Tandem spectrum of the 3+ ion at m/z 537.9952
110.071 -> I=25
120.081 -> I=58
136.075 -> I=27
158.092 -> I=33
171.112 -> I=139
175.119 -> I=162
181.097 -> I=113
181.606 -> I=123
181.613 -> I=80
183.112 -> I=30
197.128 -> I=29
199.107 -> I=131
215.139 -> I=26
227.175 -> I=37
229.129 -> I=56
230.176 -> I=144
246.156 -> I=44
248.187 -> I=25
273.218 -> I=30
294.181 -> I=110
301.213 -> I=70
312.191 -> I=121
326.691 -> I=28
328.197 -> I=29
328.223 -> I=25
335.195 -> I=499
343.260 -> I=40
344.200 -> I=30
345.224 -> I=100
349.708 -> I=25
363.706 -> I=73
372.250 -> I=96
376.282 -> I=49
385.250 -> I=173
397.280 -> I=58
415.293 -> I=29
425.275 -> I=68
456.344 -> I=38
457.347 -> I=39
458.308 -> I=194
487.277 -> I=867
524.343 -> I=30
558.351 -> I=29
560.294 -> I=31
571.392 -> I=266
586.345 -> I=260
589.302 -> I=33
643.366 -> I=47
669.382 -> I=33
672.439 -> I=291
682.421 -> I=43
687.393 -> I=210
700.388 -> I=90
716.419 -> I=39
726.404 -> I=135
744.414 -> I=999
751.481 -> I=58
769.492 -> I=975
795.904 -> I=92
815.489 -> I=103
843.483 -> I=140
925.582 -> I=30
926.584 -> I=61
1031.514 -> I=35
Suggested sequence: (+229.16)-AADVTGVPTLLVAR
Confidence: 99%
Could also be: none close
Chemical formula: C69[13C]4H127N18[15N]O21 | Backbone bonds with an ion: 9 of 13 | From protein: Isocitrate lyase (aceA, P0A9G6) | Residues: 219-232 | Species: Escherichia coli | Precursor neutral mass: 1610.964 Da | Residues the ladder does not order: A1-T5
Marked peaks: 175.119 is y1 +R; 246.156 is y2 +A; 345.224 is y3 +V; 458.308 is y4 +L; 571.392 is y5 +L; 672.439 is y6 +T; 769.492 is y7 +P; 385.250 is y7 2+; 925.582 is y9 +GV; 687.393 is b5; 744.414 is b6 +G; 843.483 is b7 +V; 158.092 is y1-NH3; 229.129 is y2-NH3; 328.197 is y3-NH3; 751.481 is y7-H2O; 669.382 is b5-H2O; 726.404 is b6-H2O; 171.112 is internal VA; 181.097 is internal PT-H2O; 197.128 is internal VP; 199.107 is internal PT; 215.139 is internal TL; 227.175 is internal LL; 294.181 is internal PTL-H2O; 312.191 is internal PTL; 328.223 is internal TLL; 397.280 is internal LLVA; 425.275 is internal PTLL; 524.343 is internal PTLLV

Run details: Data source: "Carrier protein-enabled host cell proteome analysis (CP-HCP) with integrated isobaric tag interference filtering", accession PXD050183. The biological material was derived from Escherichia coli. Sample conditions: strain: DH5-alpha; material: cell lysate digest; medium: LB broth. Peptides were produced with trypsin as the protease. The measurements used Orbitrap Fusion as the mass spectrometer and HCD for fragmentation.